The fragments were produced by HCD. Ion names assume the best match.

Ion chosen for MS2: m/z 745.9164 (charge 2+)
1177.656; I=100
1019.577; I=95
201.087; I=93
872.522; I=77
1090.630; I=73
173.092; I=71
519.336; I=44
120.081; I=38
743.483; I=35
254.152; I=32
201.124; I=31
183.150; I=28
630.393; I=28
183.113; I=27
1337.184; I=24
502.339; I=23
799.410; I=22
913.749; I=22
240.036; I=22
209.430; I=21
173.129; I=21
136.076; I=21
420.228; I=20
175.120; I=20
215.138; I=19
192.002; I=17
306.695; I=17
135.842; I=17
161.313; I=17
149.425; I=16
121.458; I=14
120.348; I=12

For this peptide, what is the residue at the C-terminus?
Arginine, symbol R.

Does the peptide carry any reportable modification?
No, there is none to report.

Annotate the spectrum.
Imm-F 120.08 | a2 173.09 | IS-CO internal 173.13 | y1 175.12 | IS-H2O internal 183.11 | b2 201.09 | IS internal 201.12 | TI internal 215.14 | y4 502.34 | y5 630.39 | y6 743.48 | y7 872.52 | y8 1019.58 | y9 1090.63 | y10 1177.66

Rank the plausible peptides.
AEISAFELQTILR
How sure: 99%

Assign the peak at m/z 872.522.
You are looking at y7 at m/z 872.522, which corresponds to the last 7 residues (ELQTILR), charge 1+.

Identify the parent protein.
Calpain-2 catalytic subunit (CAPN2, P17655), residues 546 to 558.

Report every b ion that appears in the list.
b2.

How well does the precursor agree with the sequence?
Since the calculated m/z is 745.9143, the error works out to +2.8 ppm.